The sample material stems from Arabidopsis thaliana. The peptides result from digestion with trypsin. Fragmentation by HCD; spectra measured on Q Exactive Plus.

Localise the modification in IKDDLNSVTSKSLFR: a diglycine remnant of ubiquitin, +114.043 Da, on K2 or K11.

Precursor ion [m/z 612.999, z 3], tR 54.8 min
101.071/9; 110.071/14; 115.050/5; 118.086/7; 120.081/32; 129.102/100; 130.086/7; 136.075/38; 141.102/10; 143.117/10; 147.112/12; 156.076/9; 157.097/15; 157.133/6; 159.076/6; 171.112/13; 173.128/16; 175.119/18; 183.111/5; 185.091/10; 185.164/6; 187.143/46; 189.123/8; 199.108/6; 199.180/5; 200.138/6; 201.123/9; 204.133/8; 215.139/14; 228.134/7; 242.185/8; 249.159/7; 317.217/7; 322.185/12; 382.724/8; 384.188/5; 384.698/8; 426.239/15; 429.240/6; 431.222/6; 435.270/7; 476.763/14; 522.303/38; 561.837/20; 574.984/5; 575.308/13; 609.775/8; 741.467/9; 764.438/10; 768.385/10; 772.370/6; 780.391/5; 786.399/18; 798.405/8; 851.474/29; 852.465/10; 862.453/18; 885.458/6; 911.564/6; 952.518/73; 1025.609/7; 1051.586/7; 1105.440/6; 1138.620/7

b7 at 786.399, y6 at 851.474 and y7 at 952.518 can be matched with the modification on K11, but not with it on K2. The modification is assigned to K11: IKDDLNSVTSK(+114.04)SLFR.

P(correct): 0.99
Ions assigned: y1 (175.119); y2 (322.185); y3 (435.270); y4 (522.303); y5 (764.438); y5^2 (382.724); y6 (851.474); y6^2 (426.239); y7 (952.518); y7^2 (476.763); y8 (1051.586); y9 (1138.620); y13^2 (798.405); y14^2 (862.453); b2 (242.185); b7 (786.399); b8 (885.458); b7-18 (768.385); b7-18^2 (384.698); int. TSK(+114.04) (431.222); Imm-F (120.081)